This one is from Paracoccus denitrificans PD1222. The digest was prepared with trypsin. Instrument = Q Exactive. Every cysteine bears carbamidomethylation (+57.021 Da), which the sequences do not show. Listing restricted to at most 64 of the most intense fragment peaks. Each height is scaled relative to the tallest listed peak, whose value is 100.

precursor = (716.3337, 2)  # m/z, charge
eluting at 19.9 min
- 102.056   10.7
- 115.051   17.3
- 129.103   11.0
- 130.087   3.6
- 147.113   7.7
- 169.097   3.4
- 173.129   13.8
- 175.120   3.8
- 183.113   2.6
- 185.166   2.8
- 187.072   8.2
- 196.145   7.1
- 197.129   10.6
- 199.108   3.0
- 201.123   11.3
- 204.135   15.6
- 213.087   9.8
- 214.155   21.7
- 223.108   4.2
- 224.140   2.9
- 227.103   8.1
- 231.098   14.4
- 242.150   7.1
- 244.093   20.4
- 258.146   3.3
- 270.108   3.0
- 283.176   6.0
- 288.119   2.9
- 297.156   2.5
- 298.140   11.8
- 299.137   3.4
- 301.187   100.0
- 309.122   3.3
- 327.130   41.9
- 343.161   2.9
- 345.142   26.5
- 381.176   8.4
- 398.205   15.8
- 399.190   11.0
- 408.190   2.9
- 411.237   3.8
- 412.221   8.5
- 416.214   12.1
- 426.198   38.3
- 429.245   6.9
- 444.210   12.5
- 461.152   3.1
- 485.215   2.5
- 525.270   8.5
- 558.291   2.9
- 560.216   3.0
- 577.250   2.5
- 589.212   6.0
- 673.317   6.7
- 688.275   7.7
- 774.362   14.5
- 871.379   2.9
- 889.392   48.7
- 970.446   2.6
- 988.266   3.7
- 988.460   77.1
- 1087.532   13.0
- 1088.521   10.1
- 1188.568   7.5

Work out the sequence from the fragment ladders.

Given a precursor m/z of 716.3337 and a charge of 2+, the neutral mass equals 1430.653 Da.

y-ion ladder, read starting at the C-terminus, from H2O plus a proton (19.018):
y1 147.113: +128.095 = K
y2 204.135: +57.022 = G
y3 301.187: +97.052 = P
y4 429.245: +128.058 = Q
y5 558.291: +129.046 = E
y6 673.317: +115.026 = D
y7 774.362: +101.045 = T
y8 889.392: +115.030 = D
y9 988.460: +99.068 = V
y10 1087.532: +99.072 = V
y11 1188.568: +101.036 = T
From the last y ion to the intact peptide (MH+): 243.09 = maybe D + Q, or E + N, or G + W; order not shown

b series | from N-terminus | start H+ (1.007):
b(n) 115.051: +114.044 = possibly N, or G + G
b(n) 244.093: +129.042 = E
b(n) 345.142: +101.049 = T
b(n) 444.210: +99.068 = V

From these steps alone: (114.044 Da)ETVVDTDEQPGK.

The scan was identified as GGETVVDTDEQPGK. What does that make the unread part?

114.044: GG, 114.043 by calculation
Calculated mass 1430.653 Da; observed 1430.653 Da.

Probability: 99%
What each peak is: 301.187 is y3 | 988.460 is y9 | 889.392 is y8 | 327.130 is b4-H2O | 426.198 is b5-H2O | 345.142 is b4 | 244.093 is b3 | 115.051 is b2 | 204.135 is y2 | 774.362 is y7 | 231.098 is internal ET | 173.129 is internal TV-CO | 1087.532 is y10 | 444.210 is b5 | 416.214 is a5 | 201.123 is internal TV | 129.103 is y1-H2O | 102.056 is immonium E | 213.087 is internal ET-H2O | 412.221 is y4-NH3 | 525.270 is b6-H2O | 187.072 is internal GE | 147.113 is y1 | 1188.568 is y11 | 429.245 is y4 | 673.317 is y6 | 283.176 is y3-H2O | 411.237 is y4-H2O | 130.087 is y1-NH3 | 461.152 is internal DTDE | 270.108 is internal GET-H2O | 558.291 is y5 | 288.119 is internal GET | 871.379 is y8-H2O | 970.446 is y9-H2O | 183.113 is internal TV-H2O